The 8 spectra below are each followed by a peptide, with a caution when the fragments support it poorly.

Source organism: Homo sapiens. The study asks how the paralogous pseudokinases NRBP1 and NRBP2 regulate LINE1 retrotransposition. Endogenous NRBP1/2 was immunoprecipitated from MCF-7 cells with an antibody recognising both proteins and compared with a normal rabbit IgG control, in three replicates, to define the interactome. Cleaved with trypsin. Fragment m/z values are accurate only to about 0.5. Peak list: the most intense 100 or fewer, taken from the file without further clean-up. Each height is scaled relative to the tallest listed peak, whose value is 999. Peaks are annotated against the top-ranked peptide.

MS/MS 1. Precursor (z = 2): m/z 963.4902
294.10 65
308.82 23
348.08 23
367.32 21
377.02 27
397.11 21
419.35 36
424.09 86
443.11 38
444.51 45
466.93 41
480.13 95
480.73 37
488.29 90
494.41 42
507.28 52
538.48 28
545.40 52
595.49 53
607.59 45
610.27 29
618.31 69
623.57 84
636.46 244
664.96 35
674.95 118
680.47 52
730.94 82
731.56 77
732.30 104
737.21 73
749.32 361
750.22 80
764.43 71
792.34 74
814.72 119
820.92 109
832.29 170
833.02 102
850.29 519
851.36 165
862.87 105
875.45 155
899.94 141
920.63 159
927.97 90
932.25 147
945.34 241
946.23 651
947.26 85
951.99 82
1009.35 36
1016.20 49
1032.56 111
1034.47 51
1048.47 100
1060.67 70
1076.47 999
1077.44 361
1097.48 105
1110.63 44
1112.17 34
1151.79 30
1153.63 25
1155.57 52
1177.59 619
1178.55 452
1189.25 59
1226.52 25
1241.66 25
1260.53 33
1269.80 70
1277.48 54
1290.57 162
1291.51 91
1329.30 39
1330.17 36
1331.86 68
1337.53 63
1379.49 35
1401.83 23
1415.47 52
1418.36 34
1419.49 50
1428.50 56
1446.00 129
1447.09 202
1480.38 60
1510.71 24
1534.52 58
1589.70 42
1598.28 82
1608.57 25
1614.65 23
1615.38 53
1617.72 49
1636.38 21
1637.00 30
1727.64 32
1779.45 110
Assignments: [(294.10, "y2 +FK"), (480.13, "y4 +SV"), (737.21, "y7 +SAV"), (1076.47, "y10 +PIE"), (1177.59, "y11 +T"), (1290.57, "y12 +L"), (899.94, "y16++"), (507.28, "b4"), (749.32, "b6 +EL"), (850.29, "b7 +T"), (1401.83, "y13-H2O"), (1617.72, "y15-H2O"), (618.31, "b5-H2O"), (832.29, "b7-H2O"), (1428.50, "b13-H2O"), (1614.65, "b15-H2O"), (1032.56, "a9"), (750.22, "b6 isotope"), (851.36, "b7 isotope"), (1077.44, "y10 isotope"), (1178.55, "y11 isotope"), (1291.51, "y12 isotope")]
Match: [Delta:H(2)C(2)]-TYTDELTPIESAVSVFK - probable, 90%
Mass error: -0.6 ppm; Share of listed intensity explained: 45%; Organism: Homo sapiens

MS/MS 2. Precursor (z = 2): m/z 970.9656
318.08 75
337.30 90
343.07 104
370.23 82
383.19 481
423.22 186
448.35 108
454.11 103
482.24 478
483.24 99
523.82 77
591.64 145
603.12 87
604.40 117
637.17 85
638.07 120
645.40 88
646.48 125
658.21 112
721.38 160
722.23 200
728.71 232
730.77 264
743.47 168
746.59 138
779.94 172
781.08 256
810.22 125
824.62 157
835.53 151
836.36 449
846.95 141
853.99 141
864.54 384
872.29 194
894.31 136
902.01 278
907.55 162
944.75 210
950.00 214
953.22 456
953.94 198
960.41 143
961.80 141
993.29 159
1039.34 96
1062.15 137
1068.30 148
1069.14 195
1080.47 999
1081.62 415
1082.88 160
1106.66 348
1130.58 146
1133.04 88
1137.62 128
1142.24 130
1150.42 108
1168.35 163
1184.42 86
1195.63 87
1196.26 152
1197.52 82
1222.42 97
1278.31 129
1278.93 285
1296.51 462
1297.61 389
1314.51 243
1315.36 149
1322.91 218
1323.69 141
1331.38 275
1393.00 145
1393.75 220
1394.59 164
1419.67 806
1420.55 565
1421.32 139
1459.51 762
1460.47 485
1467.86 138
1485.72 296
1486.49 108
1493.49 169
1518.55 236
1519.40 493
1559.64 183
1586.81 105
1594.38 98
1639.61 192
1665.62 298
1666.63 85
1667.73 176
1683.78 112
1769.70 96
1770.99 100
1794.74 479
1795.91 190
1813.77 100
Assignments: [(423.22, "y3 +FEK"), (637.17, "y5 +DV"), (864.54, "y7 +AR"), (993.29, "y8 +E"), (1080.47, "y9 +S"), (1195.63, "y10 +D"), (1296.51, "y11 +T"), (1459.51, "y12 +Y"), (779.94, "y13++ +V"), (836.36, "y14++ +L"), (383.19, "b4"), (482.24, "b5 +V"), (645.40, "b6 +Y"), (1419.67, "b13"), (1518.55, "b14 +V"), (1665.62, "b15 +F"), (1794.74, "b16 +E"), (1130.58, "b11-H2O"), (454.11, "a5"), (961.80, "p-H2O++"), (483.24, "b5 isotope"), (1081.62, "y9 isotope"), (1297.61, "y11 isotope"), (1420.55, "b13 isotope"), (1460.47, "y12 isotope"), (1666.63, "b15 isotope"), (1795.91, "b16 isotope")]
Match: [Delta:H(2)C(2)]-GGELVYTDSEARDVFEK - probable, 85%
Mass error: +0.2 ppm; Share of listed intensity explained: 44%; Organism: Homo sapiens

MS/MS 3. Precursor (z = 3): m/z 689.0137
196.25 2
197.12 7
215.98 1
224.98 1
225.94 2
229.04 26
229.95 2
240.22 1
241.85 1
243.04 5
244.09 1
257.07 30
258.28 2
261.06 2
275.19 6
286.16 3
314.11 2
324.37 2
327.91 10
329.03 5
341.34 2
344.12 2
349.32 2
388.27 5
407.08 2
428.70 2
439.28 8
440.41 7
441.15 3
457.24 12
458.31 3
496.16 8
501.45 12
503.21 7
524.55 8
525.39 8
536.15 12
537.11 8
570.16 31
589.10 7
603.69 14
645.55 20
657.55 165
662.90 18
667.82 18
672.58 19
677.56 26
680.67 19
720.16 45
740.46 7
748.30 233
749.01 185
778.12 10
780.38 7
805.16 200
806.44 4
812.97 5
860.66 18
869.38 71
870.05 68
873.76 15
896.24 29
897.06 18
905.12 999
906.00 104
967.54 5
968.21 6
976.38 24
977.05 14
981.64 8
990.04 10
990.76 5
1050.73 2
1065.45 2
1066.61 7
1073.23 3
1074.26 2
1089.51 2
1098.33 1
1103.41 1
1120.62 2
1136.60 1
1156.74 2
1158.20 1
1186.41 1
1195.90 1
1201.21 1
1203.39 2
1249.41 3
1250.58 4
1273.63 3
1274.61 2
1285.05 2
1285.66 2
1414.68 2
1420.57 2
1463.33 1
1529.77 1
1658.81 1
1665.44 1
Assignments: [(720.16, "y12++"), (748.30, "y13++ +G"), (805.16, "y14++ +L"), (869.38, "y15++ +E"), (905.12, "y16++ +A"), (976.38, "y17++ +E[Methyl]"), (257.07, "b2 +LE[Methyl]"), (570.16, "b5 +AEL")]
Match: LE[Methyl]AELGNM[Oxidation]QGLVEDFKNK - uncertain, 40%

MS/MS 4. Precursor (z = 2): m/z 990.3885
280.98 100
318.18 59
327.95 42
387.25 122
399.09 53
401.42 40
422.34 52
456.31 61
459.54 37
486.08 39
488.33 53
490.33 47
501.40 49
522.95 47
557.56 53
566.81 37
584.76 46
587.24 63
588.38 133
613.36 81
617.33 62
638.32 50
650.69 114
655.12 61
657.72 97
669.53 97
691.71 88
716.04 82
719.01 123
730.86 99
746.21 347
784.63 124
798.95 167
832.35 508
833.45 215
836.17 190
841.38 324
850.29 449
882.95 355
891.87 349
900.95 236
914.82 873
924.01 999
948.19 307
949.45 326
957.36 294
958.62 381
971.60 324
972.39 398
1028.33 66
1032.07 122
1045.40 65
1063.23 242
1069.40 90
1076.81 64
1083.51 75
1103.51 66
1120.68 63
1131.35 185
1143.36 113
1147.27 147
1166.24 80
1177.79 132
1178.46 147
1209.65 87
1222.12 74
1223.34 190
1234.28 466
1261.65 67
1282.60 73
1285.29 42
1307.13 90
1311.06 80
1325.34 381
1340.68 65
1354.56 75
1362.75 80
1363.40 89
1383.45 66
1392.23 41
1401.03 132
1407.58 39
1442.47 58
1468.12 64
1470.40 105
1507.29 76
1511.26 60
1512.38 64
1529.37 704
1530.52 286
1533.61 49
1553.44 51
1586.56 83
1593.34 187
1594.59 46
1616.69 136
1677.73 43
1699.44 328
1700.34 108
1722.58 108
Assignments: [(280.98, "y2 +FD"), (655.12, "y6"), (1147.27, "y10"), (1234.28, "y11 +S"), (1363.40, "y12 +E"), (1593.34, "y14 +SE[Methyl]"), (1722.58, "y15 +E"), (746.21, "b6"), (948.19, "b8 +SD"), (1063.23, "b9 +D"), (1325.34, "b11 +DM[Oxidation]"), (691.71, "b12++ +G"), (1529.37, "b13 +F"), (1586.56, "b14 +G"), (1699.44, "b15 +L"), (850.29, "b15++"), (924.01, "b16++ +F"), (1512.38, "b13-NH3"), (1530.52, "b13 isotope"), (1700.34, "b15 isotope")]
Match: KEESE[Methyl]ESDDDM[Oxidation]GFGLFD - uncertain, 45%; or KEE[Methyl]SEESDDDM[Oxidation]GFGLFD - outside chance, 25%; or KE[Methyl]ESEESDDDM[Oxidation]GFGLFD - outside chance, 10%
Localization is not certain.

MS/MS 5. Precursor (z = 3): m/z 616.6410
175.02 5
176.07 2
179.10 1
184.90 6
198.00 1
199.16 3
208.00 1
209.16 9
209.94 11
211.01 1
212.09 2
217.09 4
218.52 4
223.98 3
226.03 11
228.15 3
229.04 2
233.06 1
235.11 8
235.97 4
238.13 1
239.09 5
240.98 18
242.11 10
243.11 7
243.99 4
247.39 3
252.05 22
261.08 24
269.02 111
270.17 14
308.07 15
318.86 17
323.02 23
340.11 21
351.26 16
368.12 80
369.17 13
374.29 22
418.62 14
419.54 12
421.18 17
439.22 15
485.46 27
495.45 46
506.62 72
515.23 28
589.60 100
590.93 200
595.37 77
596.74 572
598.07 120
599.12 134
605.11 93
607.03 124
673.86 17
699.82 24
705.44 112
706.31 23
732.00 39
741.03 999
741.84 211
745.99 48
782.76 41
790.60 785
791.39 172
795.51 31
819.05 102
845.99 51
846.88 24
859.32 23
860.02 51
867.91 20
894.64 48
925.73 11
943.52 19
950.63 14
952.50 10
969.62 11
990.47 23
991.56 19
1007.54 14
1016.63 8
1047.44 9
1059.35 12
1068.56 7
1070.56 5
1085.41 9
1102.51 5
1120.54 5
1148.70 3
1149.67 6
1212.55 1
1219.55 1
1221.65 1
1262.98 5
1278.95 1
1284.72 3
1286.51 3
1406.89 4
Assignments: [(374.29, "y3 +AKR"), (705.44, "y12++"), (741.03, "y13++ +A"), (790.60, "y14++ +V"), (269.02, "b2 +[Delta:H(2)C(2)]-NQ"), (368.12, "b3 +V"), (506.62, "b9++"), (607.03, "b11++ +TV"), (732.00, "y13-H2O++"), (252.05, "b2-NH3"), (598.07, "b11-H2O++"), (340.11, "a3"), (369.17, "b3 isotope")]
Match: [Delta:H(2)C(2)]-NQVAM[Oxidation]NPTNTVFDAKR - favoured, 65%

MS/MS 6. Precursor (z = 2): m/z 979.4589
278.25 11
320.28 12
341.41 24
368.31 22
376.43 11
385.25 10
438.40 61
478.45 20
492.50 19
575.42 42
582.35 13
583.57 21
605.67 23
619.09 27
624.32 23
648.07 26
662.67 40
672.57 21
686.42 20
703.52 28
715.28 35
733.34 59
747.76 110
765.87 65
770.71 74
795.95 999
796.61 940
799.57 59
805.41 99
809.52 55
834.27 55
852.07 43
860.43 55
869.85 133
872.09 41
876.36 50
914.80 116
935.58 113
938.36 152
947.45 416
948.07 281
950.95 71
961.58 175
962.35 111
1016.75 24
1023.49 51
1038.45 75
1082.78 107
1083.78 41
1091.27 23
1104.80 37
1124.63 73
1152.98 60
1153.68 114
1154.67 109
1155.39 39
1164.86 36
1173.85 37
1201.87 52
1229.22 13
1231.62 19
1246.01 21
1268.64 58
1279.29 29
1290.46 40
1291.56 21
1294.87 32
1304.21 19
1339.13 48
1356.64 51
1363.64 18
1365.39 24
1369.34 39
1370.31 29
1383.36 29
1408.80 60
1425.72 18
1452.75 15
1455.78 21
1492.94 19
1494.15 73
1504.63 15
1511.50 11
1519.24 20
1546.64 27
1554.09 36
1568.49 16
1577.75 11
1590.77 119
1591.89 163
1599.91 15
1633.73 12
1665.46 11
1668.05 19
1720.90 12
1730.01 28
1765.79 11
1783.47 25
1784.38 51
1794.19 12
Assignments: [(733.34, "y5"), (935.58, "y7 +TT"), (1082.78, "y8 +F"), (1153.68, "y9 +A"), (1268.64, "y10 +D"), (747.76, "y12++ +PQ"), (1590.77, "y13 +P"), (795.95, "y13++"), (869.85, "y14++ +M[Oxidation]"), (368.31, "b3 +YGM[Oxidation]"), (805.41, "b7"), (876.36, "b8 +A"), (1023.49, "b9 +F"), (1124.63, "b10 +T"), (1083.78, "y8 isotope")]
Match: YGM[Oxidation]PPQDAFTTQW[Dioxidation]LVR - probable, 85%
Mass error: -0.4 ppm; Share of listed intensity explained: 31%; Organism: Homo sapiens

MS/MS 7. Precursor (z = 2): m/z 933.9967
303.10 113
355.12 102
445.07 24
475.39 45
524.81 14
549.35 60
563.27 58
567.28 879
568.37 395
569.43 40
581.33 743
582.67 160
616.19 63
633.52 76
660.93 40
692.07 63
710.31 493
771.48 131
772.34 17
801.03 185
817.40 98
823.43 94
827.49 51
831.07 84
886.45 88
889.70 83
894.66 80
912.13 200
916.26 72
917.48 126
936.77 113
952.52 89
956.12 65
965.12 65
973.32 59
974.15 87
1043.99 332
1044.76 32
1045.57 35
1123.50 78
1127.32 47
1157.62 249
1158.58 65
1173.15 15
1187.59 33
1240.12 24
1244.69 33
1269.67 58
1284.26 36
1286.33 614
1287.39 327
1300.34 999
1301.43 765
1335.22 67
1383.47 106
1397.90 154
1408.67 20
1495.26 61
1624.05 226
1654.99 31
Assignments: [(581.33, "y5"), (710.31, "y6 +E"), (823.43, "y7 +L"), (894.66, "y8 +A"), (827.49, "y15++"), (1157.62, "b11"), (563.27, "y5-H2O"), (1244.69, "y12-H2O"), (771.48, "b7-H2O"), (772.34, "b7-NH3"), (1269.67, "b12-NH3"), (1158.58, "b11 isotope")]
Match: NVFDEAILAALEPPE[Methyl]PK - favoured, 70%; or NVFDEAILAALE[Methyl]PPEPK - outside chance, 15%
Localization is not certain.
Organism: Homo sapiens

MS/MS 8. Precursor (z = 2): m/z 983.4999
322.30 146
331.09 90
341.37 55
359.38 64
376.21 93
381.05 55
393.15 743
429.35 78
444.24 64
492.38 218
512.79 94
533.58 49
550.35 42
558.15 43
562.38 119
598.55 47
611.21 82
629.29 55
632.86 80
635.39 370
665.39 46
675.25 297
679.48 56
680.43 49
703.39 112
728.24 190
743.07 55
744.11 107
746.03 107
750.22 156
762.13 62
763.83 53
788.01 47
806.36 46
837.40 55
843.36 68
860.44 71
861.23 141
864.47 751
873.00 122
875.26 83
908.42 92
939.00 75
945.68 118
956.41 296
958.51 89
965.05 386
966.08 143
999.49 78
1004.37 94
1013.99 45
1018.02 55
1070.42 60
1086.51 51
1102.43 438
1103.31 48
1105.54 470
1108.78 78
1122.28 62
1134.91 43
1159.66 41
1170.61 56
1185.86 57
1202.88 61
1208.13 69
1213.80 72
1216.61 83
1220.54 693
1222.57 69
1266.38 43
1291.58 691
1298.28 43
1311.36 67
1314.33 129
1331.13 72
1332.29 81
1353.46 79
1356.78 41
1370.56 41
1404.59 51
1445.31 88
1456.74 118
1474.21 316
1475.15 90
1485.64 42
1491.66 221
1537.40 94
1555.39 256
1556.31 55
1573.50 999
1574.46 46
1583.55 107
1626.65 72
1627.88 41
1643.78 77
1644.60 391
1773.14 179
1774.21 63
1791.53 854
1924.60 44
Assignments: [(322.30, "y2 +FR"), (393.15, "y3 +A"), (492.38, "y4 +V"), (635.39, "y5 +E[Methyl]"), (750.22, "y6 +D"), (864.47, "y7 +N"), (1105.54, "y9 +LQ"), (1220.54, "y10 +D"), (611.21, "y10++"), (1291.58, "y11 +A"), (1404.59, "y12 +L"), (1491.66, "y13 +S"), (860.44, "y15++ +EV"), (562.38, "b5"), (675.25, "b6 +L"), (861.23, "b8 +AD"), (1102.43, "b10 +LQ"), (1216.61, "b11 +N"), (1573.50, "b14 +DE[Methyl]V"), (1644.60, "b15 +A"), (1791.53, "b16 +F"), (728.24, "b7-H2O"), (843.36, "b8-H2O"), (956.41, "b9-H2O"), (1456.74, "b13-H2O"), (1626.65, "b15-H2O"), (376.21, "b3 or y3-NH3"), (746.03, "b7 or y13++"), (1103.31, "b10 isotope"), (1574.46, "b14 isotope")]
Match: VFEVSLADLQNDE[Methyl]VAFR - probable, 90%
Mass error: +0.5 ppm; Share of listed intensity explained: 61%; Organism: Homo sapiens